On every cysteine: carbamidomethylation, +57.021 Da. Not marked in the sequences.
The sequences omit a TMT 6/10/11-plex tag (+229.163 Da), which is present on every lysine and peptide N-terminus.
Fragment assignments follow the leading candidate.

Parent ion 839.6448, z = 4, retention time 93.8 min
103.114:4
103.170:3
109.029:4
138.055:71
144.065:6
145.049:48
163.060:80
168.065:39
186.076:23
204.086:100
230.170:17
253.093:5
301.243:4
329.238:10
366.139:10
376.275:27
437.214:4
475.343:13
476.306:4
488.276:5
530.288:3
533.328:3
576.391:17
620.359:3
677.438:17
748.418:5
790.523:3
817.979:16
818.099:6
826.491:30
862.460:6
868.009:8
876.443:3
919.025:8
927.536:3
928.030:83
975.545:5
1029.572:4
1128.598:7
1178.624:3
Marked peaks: 138.055 (HexNAc fragment), 144.065 (HexNAc fragment), 168.065 (HexNAc-2H2O), 186.076 (HexNAc-H2O), 204.086 (HexNAc), 230.170 (whole tag), 301.243 (a1), 329.238 (b1), 366.139 (HexHexNAc), 376.275 (y1), 475.343 (y2), 476.306 (b2), 533.328 (b3), 576.391 (y3), 620.359 (b4), 677.438 (y4), 748.418 (b5), 790.523 (y5), 826.491 (Y0++), 862.460 (b6), 928.030 (Y1++), 975.545 (b7), 1029.572 (Y2++)
Best candidate: VFGSQN(+1702.58)LTTVK as its M+1 isotope, strong
Modifications: an N-glycan of composition HexNAc2Hex8 on N6; Formula: C133[13C]8H234N18[15N]2O71; Calculated monoisotopic mass: 3353.5524 Da; Backbone bonds with an ion: 10 of 10; From protein: Hypoxia up-regulated protein 1 (Hyou1, Q9JKR6); Location: 510-520; Species: Mus musculus; Precursor neutral mass: 3354.550 Da (M+1 peak); Order taken from the database: none

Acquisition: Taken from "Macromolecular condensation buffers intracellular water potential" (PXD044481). Biological source: Mus musculus. Sample conditions: material: primary lung fibroblasts; tmt channels: control, hypoosmotic, hyperosmotic, low temperature, high temperature (duplicates) mixed in one run. Proteins were proteolysed with trypsin. Data were collected with HCD fragmentation on Q Exactive.